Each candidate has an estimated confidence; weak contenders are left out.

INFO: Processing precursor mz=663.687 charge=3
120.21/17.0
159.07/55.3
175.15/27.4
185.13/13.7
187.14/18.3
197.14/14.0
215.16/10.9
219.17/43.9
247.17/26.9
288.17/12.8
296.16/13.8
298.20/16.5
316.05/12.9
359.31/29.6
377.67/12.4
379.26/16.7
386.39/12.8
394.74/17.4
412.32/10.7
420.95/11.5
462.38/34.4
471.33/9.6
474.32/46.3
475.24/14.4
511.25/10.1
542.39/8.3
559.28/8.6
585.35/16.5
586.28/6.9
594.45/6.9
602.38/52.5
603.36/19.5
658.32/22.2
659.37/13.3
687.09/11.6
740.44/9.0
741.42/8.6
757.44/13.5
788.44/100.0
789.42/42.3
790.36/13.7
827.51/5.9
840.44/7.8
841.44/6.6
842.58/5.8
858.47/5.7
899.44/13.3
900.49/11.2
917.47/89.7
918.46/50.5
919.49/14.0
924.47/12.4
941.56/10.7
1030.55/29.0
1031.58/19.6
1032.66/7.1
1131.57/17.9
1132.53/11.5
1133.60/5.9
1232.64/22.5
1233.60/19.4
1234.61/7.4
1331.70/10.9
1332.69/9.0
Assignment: VFTNPVVTTLEWQDALR
Posterior probability: 0.99
PTMs: none; Calculated monoisotopic mass: 1988.0367 Da; Intensity explained: 76%; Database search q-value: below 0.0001; Protein: Tastin (Troap, B7ZNG4); Position in protein: 638-654; Observed mass: 1988.039 Da
Fragment ions:
120.21/17.0 "imm F"
159.07/55.3 "imm W"
175.15/27.4 "y1+"
185.13/13.7 "?"
187.14/18.3 "?"
197.14/14.0 "?"
215.16/10.9 "?"
219.17/43.9 "a2+"
247.17/26.9 "b2+"
288.17/12.8 "y2+"
296.16/13.8 "?"
298.20/16.5 "?"
316.05/12.9 "?"
359.31/29.6 "y3+"
377.67/12.4 "?"
379.26/16.7 "b7++"
386.39/12.8 "?"
394.74/17.4 "y6++"
412.32/10.7 "?"
420.95/11.5 "b8-H2O++"
462.38/34.4 "b4+"
471.33/9.6 "b9-H2O++"
474.32/46.3 "y4+"
475.24/14.4 "y4+ iso1"
511.25/10.1 "?"
542.39/8.3 "?"
559.28/8.6 "b5+"
585.35/16.5 "y5-NH3+"
586.28/6.9 "y5-NH3+ iso1"
594.45/6.9 "?"
602.38/52.5 "y5+"
603.36/19.5 "y5+ iso1"
658.32/22.2 "b6+"
659.37/13.3 "?"
687.09/11.6 "?"
740.44/9.0 "b7-NH3+"
741.42/8.6 "?"
757.44/13.5 "b7+"
788.44/100.0 "y6+"
789.42/42.3 "y6+ iso1"
790.36/13.7 "?"
827.51/5.9 "?"
840.44/7.8 "b8-H2O+"
841.44/6.6 "?"
842.58/5.8 "?"
858.47/5.7 "b8+"
899.44/13.3 "?"
900.49/11.2 "?"
917.47/89.7 "y7+"
918.46/50.5 "y7+ iso1"
919.49/14.0 "?"
924.47/12.4 "?"
941.56/10.7 "b9-H2O+"
1030.55/29.0 "y8+"
1031.58/19.6 "y8+ iso1"
1032.66/7.1 "?"
1131.57/17.9 "y9+"
1132.53/11.5 "y9+ iso1"
1133.60/5.9 "?"
1232.64/22.5 "y10+"
1233.60/19.4 "y10+ iso1"
1234.61/7.4 "?"
1331.70/10.9 "y11+"
1332.69/9.0 "y11+ iso1"

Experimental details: Taxon: Mus musculus. The sample: strain: TX1072 female embryonic stem cell line or derived clone; material: embryonic stem cell nuclear extract; extract: anti-FLAG immunoprecipitation, on-bead digest. The protease here was trypsin. Instrument: Orbitrap Fusion (fragmentation by HCD). Fragment masses are of low resolution, good to about 0.5 m/z.